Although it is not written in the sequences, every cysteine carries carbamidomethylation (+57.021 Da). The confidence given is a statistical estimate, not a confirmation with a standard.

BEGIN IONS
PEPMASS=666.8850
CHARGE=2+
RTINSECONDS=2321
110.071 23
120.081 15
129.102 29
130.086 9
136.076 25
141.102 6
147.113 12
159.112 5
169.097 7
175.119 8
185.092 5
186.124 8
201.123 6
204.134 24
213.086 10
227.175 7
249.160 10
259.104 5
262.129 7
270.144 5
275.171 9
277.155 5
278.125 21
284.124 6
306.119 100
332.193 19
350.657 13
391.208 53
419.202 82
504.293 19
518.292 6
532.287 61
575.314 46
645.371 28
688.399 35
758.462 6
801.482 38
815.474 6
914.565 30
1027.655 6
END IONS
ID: (-17.03)-QGHLLLIGVSGAGK, firm, 99%
Modified residues: cyclisation to pyroglutamate on the N-terminus
Chemical formula: C60H101N17O17
Mass error: -0.5 ppm
Matched intensity: 83%
Bond coverage: 10 of 13
Taxon: Homo sapiens
Order not fixed by the main ion series: Q1-H3, V9-S10
Peaks accounted for: 306.12 is b3; 419.20 is b4; 532.29 is b5; 391.21 is a4; 575.31 is y7; 801.48 is y9; 688.40 is y8; 914.57 is y10; 129.10 is y1-H2O; 645.37 is b6; 204.13 is y2; 110.07 is H immonium; 278.13 is a3; 504.29 is a5; 332.19 is y4; 147.11 is y1; 130.09 is y1-NH3; 275.17 is y3; 186.12 is y2-H2O; 227.18 is int(LL); 1027.66 is y11; 815.47 is b8; 518.29 is y6; 758.46 is b7

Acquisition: Organism(s): Homo sapiens. Conditions of this sample: run type: fraction series; strain: MHCC97H; material: cells; health: hepatocellular carcinoma; method: Q Exactive, data-dependent LC-MS/MS. The data were collected using HCD fragmentation.